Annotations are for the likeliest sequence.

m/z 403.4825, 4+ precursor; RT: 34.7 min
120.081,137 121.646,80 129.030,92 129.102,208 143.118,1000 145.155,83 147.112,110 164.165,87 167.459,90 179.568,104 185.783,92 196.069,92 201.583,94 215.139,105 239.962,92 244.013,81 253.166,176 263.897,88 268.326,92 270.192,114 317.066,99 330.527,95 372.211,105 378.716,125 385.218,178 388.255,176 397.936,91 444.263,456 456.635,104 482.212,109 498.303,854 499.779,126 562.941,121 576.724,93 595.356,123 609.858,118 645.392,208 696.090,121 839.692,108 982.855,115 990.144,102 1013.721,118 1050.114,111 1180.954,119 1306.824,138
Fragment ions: 129.102 (y1-H2O) | 147.112 (y1) | 253.166 (b2-NH3) | 270.192 (b2) | 378.716 (y7-H2O^2) | 385.218 (int(RID)) | 388.255 (y4) | 444.263 (y8^2) | 498.303 (b4) | 499.779 (y9-H2O^2) | 595.356 (b5) | 645.392 (y6)
Proposed sequence: LRIDPELEKEIGAK, secure, 99%
Modified residues: none | Molecular formula: C71H123N19O23 | Calculated monoisotopic mass: 1609.9039 Da | Explained intensity: 40% | Backbone bonds with an ion: 7 of 13 | Observed mass: 1609.901 Da | Stretches of unproven order: L1-R2, I3-D4, L7-E8, K9-E10, I11-A13

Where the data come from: In terms of species, the sample is from Glycine max. Experimental condition: material: seed (soy ingredient); extract: Tris-HCl urea DTT PVPP buffer, tryptic digest. The digestion used trypsin. The instrument was Q Exactive, and the fragmentation method was HCD.